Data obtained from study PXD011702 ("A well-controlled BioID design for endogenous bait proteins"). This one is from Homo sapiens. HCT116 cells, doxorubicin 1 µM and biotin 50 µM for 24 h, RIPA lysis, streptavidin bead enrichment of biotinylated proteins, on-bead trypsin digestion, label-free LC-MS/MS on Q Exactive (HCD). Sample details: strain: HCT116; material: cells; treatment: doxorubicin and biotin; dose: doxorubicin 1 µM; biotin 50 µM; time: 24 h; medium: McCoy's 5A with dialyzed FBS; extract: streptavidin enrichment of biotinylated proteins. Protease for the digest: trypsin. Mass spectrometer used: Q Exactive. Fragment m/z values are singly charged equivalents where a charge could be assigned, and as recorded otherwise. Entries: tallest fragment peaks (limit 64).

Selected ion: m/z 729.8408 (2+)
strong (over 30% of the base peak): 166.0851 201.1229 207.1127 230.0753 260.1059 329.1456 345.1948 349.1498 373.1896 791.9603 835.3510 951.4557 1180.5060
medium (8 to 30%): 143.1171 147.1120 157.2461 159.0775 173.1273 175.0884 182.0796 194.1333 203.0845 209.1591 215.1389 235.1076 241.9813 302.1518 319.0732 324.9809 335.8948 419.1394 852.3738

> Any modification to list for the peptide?
The answer is no.

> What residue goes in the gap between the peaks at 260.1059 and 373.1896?
The two peaks differ by 113.0837; this matches leucine or isoleucine (L/I), residue mass 113.0841.

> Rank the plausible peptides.
AMGIMNSFVNDIF
P(correct): 99%

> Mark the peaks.
- y1, 166.09
- a2, 175.09
- b2, 203.08
- internal-SF-CO, 207.11
- internal-ND, 230.08
- internal-SF, 235.11
- b3, 260.11
- internal-MGI, 302.15
- internal-VND, 329.15
- a4, 345.19
- internal-NSF, 349.15
- b4, 373.19
- b8-NH3, 835.35
- b8, 852.37
- b11, 1180.51

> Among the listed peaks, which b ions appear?
b2, b3, b4, b8 and b11.